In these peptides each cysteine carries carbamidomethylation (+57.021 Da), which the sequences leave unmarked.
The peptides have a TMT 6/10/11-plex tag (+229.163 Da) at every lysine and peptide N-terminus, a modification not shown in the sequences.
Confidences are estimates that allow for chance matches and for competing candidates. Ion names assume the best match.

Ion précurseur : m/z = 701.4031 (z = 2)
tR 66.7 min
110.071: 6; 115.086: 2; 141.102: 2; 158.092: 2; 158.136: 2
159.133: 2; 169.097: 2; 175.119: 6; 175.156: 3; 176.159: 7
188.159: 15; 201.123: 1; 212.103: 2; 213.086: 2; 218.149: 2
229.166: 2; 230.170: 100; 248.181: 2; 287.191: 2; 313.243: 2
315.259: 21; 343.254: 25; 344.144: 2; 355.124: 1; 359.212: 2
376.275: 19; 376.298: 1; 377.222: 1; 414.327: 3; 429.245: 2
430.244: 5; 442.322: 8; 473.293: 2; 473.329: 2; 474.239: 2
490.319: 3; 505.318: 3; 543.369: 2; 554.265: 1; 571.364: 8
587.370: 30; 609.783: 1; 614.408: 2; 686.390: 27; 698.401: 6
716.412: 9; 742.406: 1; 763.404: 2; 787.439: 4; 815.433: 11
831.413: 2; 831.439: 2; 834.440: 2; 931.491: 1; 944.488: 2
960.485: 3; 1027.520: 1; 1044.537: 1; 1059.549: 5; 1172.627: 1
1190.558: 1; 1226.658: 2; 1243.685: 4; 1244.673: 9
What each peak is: 230.170: tag ion | 587.370: y3 | 686.390: b4 | 343.254: b1 | 315.259: a1 | 376.275: y1 | 815.433: b5 | 716.412: y4 | 442.322: b2 | 571.364: b3 | 698.401: y4-18 | 1059.549: y7 | 787.439: a5 | 960.485: y6 | 490.319: y2 | 414.327: a2 | 831.439: y5 | 473.293: y2-17 | 543.369: a3 | 344.144: internal VED | 212.103: internal PN
Sequence: IVEDEPNK (prob. 99%)
Calculated mass: 1400.7917 Da
Explained intensity: 71%
Stretches of unproven order: none

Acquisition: The sample material stems from Homo sapiens. Conditions of this sample: strain: KKU-100; material: biliary tract cancer cells; extract: whole proteome. The digest was prepared with trypsin. Note that the instrument was Q Exactive.